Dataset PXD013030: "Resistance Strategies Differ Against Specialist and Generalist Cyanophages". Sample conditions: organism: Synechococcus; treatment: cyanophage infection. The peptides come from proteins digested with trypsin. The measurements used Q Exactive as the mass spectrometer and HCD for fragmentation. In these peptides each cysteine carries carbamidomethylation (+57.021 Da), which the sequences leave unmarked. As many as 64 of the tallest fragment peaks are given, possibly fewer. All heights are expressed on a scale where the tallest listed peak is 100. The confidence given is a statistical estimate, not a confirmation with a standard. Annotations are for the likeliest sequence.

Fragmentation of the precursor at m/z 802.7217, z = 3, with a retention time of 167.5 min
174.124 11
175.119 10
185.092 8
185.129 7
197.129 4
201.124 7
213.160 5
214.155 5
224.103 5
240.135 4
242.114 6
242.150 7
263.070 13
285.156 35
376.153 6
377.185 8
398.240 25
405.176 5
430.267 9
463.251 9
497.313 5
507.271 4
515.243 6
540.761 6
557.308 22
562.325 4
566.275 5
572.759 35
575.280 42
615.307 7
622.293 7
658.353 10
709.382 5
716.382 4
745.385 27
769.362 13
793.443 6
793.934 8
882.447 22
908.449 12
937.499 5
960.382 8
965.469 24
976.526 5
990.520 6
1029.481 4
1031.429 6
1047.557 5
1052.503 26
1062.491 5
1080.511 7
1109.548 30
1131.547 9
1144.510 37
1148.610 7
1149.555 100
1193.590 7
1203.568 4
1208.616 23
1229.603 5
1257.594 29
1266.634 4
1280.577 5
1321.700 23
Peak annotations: 175.119 -> y1 +R | 557.308 -> y5 | 658.353 -> y6 +T | 745.385 -> y7 +S | 908.449 -> y8 +Y | 965.469 -> y9 +G | 1052.503 -> y10 +S | 1149.555 -> y11 +P | 575.280 -> y11(2+) | 185.129 -> b2 +LA | 507.271 -> b5 +NAH | 622.293 -> b6 +D | 769.362 -> b7 +F | 882.447 -> b8 +I | 1029.481 -> b9 +M(ox) | 515.243 -> b9(2+) | 1144.510 -> b10 +D | 572.759 -> b10(2+) | 1257.594 -> b11 +L | 1131.547 -> y11-18 | 566.275 -> y11-18(2+) | 1080.511 -> b10-64 | 1193.590 -> b11-64 | 1229.603 -> a11 | 1203.568 -> precursor(2+) | 185.092 -> internal PS | 197.129 -> internal PV | 224.103 -> internal PSG-18 | 242.114 -> internal PSG | 263.070 -> internal M(ox)D | 376.153 -> internal IM(ox)D | 405.176 -> internal PSGY
Suggested sequence: LANAHDFIM(ox)DLPSGYSTPVGER
Conf.: very high
PTMs: oxidation on M9
Formula: C105H160N28O35S
Mass error: +4.6 ppm
Intensity explained: 63%